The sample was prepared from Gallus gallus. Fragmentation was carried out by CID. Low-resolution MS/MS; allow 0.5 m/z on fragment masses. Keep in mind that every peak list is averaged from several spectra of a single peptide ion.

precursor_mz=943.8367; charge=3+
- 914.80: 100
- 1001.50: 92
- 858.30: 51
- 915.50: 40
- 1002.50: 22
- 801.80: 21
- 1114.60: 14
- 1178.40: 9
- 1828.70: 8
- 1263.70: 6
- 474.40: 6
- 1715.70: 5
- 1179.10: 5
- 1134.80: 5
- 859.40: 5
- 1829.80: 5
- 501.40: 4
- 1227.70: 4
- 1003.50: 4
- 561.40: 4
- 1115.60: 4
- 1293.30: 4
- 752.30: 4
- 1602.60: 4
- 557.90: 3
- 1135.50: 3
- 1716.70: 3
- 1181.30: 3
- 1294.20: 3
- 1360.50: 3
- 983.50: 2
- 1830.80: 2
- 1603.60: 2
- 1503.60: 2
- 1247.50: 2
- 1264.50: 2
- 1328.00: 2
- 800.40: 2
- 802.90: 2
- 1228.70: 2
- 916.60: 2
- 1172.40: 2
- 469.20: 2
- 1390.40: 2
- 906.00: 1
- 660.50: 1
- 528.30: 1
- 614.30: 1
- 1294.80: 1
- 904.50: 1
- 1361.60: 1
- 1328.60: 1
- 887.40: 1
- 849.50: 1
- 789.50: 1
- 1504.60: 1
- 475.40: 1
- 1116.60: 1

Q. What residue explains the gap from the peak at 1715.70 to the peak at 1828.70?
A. Measured gap 113.00 versus residue mass 113.08: a match to leucine or isoleucine (L/I).

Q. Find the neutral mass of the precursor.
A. 2828.488 Da, which is the difference m/z − 1.00728 multiplied by 3.

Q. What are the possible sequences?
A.
#1 ILELPYASGDLSMLVLLPDEVSGLER, confident, 99%

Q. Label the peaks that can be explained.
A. y4 474.40; y4 iso1 475.40; y9++ 501.40; y10++ 557.90; y5 561.40; b14++ 752.30; b15++ 801.80; b16++ 858.30; b17++ 914.80; y9 1001.50; y9 iso1 1002.50; y10 1114.60; y10 iso1 1115.60; b21++ 1135.50; b22++ 1178.40; y22++ 1181.30; y11 1227.70; y11 iso1 1228.70; b24++ 1263.70; y24-H2O++ 1293.30; b16 1715.70; b16 iso1 1716.70; b17 1828.70; b17 iso1 1829.80

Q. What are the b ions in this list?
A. b14, b15, b16, b17, b21, b22 and b24.

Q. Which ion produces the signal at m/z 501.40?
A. That peak, m/z 501.40, is y9++: the last 9 residues (PDEVSGLER), charge 2+.

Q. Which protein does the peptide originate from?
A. Ovalbumin-related protein Y (SERPINB14B, P01014), residues 230 to 255.